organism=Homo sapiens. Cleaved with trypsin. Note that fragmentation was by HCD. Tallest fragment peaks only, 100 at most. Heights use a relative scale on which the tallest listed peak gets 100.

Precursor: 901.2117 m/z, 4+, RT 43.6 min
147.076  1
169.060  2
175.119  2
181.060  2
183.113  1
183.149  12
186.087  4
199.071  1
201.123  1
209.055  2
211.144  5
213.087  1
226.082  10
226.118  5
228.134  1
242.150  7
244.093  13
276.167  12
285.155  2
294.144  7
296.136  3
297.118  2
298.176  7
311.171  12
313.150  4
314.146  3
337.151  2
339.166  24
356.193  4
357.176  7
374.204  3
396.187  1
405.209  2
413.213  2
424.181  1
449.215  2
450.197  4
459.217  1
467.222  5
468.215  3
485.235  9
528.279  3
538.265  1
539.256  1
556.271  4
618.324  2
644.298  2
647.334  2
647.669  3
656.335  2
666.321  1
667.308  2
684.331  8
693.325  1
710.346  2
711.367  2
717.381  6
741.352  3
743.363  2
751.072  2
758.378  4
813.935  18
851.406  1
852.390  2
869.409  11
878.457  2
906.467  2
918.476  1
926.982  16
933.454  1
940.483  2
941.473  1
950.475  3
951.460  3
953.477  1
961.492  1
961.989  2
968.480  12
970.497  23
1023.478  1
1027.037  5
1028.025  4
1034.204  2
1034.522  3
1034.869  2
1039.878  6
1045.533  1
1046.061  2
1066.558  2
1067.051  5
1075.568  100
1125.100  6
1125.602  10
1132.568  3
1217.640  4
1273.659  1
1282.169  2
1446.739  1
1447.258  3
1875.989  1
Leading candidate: ENLQPQSSGVQGQVPISPEPLQRPEMLKEETR
Assignment confidence: very strong
Modifications: none | Calculated monoisotopic mass: 3600.8206 Da | Mass error: -0.8 ppm | Source protein: CUE domain-containing protein 2 (CUEDC2, Q9H467) | Location: 94-125 | Taxon: Homo sapiens | Measured neutral mass: 3600.818 Da | Residues the ladder does not order: E1-N2, P5-Q6, S7-Q11, G12-Q13, P20-R23, P24-E25, M26-E29
Peak annotations: y(1)+ = 175.12, int. IS-H2O = 183.11, int. PI-CO = 183.15, int. QG = 186.09, int. IS = 201.12, int. PI = 211.14, b(2)-H2O+ = 226.08, int. QP = 226.12, int. NL = 228.13, int. LQ = 242.15, b(2)+ = 244.09, y(2)+ = 276.17, int. GVQ = 285.16, int. PIS = 298.18, int. PQS = 313.15, int. QGQ = 314.15, b(3)-H2O+ = 339.17, int. NLQ = 356.19, b(3)+ = 357.18, y(3)+ = 405.21, int. VQGQ = 413.21, b(4)-H2O+ = 467.22, b(4)+ = 485.24, int. PQSSGV = 556.27, y(15)+++ = 618.32, y(16)+++ = 647.33, y(16)+++ 13C = 647.67, b(6)-NH3+ = 693.33, b(6)+ = 710.35, y(18)+++ = 717.38, y(13)++ = 813.94, y(14)++ = 878.46, y(7)+ = 906.47, y(15)-NH3++ = 918.48, y(15)++ = 926.98, y(16)-H2O++ = 961.49, y(16)-NH3++ = 961.99, y(16)++ = 970.50, b(10)-NH3+ = 1023.48, y(17)++ = 1027.04, y(28)+++ = 1039.88, y(18)-NH3++ = 1067.05, y(18)++ = 1075.57, y(19)++ = 1125.10, y(19)++ 13C = 1125.60, y(9)+ = 1132.57, y(21)++ = 1217.64, y(26)++ = 1446.74